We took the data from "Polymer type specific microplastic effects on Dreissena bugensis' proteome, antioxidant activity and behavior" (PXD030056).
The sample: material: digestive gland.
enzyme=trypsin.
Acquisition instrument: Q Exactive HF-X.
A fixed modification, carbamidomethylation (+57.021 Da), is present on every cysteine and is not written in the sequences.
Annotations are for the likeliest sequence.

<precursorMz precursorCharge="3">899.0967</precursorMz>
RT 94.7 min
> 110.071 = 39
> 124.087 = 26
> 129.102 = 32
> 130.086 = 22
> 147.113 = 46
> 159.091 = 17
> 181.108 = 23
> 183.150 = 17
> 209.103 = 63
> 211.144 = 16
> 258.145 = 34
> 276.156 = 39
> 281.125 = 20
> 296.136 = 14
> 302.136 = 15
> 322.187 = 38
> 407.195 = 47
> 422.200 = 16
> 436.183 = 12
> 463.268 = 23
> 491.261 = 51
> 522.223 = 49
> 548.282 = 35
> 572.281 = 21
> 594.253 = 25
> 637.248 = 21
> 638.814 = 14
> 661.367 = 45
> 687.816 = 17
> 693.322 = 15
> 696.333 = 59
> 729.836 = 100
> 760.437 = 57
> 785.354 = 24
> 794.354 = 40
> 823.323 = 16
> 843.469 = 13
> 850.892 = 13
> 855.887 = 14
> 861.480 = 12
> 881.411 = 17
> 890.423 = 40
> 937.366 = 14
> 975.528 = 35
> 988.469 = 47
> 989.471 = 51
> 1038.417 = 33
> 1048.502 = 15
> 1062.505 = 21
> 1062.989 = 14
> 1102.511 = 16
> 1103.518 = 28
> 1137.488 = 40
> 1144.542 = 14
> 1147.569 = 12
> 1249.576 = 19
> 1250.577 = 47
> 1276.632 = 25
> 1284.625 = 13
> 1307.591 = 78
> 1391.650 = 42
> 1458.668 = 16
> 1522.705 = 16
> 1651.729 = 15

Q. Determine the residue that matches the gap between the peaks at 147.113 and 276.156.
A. The match is glutamate (E): gap 129.043, residue mass 129.043.

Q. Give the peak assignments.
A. {"y1": 147.113, "y2": 276.156, "y3": 436.183, "y5": 594.253, "y6": 693.322, "y9": 1048.502, "y10": 1147.569, "y11": 1284.625, "y18 2+": 1062.505, "b2": 209.103, "b3": 296.136, "b5": 572.281, "y1-H2O": 129.102, "y1-NH3": 130.086, "y2-H2O": 258.145, "a2": 181.108, "imm. H": 110.071}

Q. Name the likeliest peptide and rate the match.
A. HASIYPNEEELQHVQNIVSACEK
Assignment confidence: 98%
Probable co-eluting peptide: ETAMLFNPEVSSEANR (2+, m/z 897.92): b3 302.136, y9 988.469, y10 1102.511, y11 1249.576